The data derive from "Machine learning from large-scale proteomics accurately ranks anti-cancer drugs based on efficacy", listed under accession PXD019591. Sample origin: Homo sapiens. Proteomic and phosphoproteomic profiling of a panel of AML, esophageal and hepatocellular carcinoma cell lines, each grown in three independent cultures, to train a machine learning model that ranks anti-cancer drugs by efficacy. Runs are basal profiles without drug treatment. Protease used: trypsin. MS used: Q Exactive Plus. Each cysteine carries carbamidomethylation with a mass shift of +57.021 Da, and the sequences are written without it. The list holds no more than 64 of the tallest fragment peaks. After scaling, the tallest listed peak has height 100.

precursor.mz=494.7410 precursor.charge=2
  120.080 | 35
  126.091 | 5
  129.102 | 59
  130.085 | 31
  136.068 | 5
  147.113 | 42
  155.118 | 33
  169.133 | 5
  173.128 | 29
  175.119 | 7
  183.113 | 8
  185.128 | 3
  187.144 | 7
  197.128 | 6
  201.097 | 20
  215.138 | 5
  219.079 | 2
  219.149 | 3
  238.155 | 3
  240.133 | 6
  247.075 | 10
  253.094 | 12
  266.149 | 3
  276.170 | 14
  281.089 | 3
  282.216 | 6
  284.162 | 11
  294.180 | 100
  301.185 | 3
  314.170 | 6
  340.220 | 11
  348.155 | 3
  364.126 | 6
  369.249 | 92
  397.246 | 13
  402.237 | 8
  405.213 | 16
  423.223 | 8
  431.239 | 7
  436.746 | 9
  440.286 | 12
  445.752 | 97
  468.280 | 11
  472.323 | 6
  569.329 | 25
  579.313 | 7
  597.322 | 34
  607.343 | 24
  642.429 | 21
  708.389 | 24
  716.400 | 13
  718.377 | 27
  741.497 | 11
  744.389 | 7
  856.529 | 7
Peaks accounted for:
y1+ +K	147.113
y2+ +F	294.180
y3+ +E	423.223
y5+ +IA	607.343
y6+ +T	708.389
b2+ +S(ph)L	281.089
y1-H2O+	129.102
y1-NH3+	130.085
y2-H2O+	276.170
y3-H2O+	405.213
y7-H2O++	402.237
b2-H3PO4+	183.113
b3-H3PO4+	284.162
b3-H2O+	364.126
b4-H3PO4+	397.246
b5-H3PO4+	468.280
b6-H3PO4+	597.322
b7-H3PO4+	744.389
a2+	253.094
precursor-H3PO4++	445.752
int IA	185.128
int LT-CO	187.144
int LT-H2O	197.128
int LT	215.138
int IAE	314.170
int AEF	348.155
immonium F	120.080
Candidate: S(ph)LTIAEFK 99%
Formula: C42H70N9O16P
Precursor error: -0.4 ppm
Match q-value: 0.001
From protein: Tubulin-folding cofactor B (TBCB, Q99426)
Precursor neutral mass: 987.467 Da
Order not shown by the fragments: S1-L2, I4-A5